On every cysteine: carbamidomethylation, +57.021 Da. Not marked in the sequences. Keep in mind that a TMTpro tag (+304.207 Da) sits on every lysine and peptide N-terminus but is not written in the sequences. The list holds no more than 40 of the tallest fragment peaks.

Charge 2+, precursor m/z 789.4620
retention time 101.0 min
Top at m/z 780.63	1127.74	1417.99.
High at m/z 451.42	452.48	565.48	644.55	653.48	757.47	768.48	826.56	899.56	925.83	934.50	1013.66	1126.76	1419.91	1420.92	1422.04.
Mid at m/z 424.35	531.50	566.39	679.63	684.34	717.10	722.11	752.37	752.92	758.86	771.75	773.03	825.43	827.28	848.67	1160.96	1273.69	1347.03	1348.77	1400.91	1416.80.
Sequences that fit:
- FINFVSDK: 99%
Modifications: only the fixed ones
Chemical formula: C62[13C]14H118N12[15N]4O19
Theoretical neutral mass: 1576.9110 Da
Precursor mass error: -1.0 ppm
Cleavages seen: 6 of 7
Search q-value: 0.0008
Protein match: Thioredoxin-related transmembrane protein 1 (Tmx1, Q8VBT0)
Protein positions: 123-130
Organism: Mus musculus
Peak assignments: {"a1": 424.35, "y1": 451.42, "b2": 565.48, "y3": 653.48, "b3": 679.63, "precursor-18(2+)": 780.63, "b4": 826.56, "y5": 899.56, "b5": 925.83, "y6": 1013.66, "y7": 1126.76, "b7": 1127.74}

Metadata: The origin of the sample is Mus musculus. The protein sample was treated with trypsin for digestion. Precursors were fragmented using CID; instrument: Orbitrap Eclipse. Low-resolution MS/MS; allow 0.5 m/z on fragment masses.